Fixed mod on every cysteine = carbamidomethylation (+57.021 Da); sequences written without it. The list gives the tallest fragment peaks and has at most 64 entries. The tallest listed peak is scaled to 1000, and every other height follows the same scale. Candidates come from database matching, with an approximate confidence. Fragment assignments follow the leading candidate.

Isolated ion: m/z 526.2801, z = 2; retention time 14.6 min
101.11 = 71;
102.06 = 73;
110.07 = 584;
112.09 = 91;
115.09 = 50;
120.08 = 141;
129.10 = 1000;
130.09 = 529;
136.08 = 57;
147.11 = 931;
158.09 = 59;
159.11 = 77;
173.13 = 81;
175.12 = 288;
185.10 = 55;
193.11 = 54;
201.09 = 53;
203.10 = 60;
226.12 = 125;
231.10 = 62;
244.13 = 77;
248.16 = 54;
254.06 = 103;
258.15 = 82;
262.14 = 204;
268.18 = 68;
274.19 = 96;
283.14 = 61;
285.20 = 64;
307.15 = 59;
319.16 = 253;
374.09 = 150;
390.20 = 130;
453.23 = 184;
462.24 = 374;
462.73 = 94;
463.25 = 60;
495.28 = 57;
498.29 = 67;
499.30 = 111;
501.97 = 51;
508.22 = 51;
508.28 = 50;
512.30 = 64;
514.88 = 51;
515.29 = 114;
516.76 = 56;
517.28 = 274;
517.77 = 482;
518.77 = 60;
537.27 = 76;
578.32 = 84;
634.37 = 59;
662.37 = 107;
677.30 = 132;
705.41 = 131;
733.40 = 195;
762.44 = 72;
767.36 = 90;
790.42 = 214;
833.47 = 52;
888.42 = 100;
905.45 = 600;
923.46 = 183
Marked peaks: 147.11 y1, 262.14 y2, 319.16 y3, 390.20 y4, 537.27 y5, 767.36 y7, 923.46 y8, 462.24 y8^2+, 285.20 b2, 515.29 b4, 258.15 b4^2+, 662.37 b5, 733.40 b6, 790.42 b7, 905.45 b8, 453.23 b8^2+, 129.10 y1-H2O, 130.09 y1-NH3, 244.13 y2-H2O, 268.18 b2-NH3, 888.42 b8-NH3, 101.11 a1, 634.37 a5, 705.41 a6, 517.28 precursor-H2O^2+, 517.77 precursor-NH3^2+, 203.10 int. TE-CO, 231.10 int. TE, 102.06 imm(E), 112.09 imm(R-NH3), 120.08 imm(F)
Hits: {"KRTEFAGDK": 0.99}
PTMs: none
Formula: C45H74N14O15
Calculated mass: 1050.5458 Da
Precursor mass error: -0.2 ppm
Explained intensity: 69%
Source protein: Mitochondrial import inner membrane translocase subunit TIM44 (TIMM44, O43615)
Position in protein: 209-217
Precursor neutral mass: 1050.546 Da

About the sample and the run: The analysed material came from Homo sapiens. Conditions of this sample: material: cell line; strain: A2780. The proteins were cleaved with trypsin. Peptide fragmentation: HCD.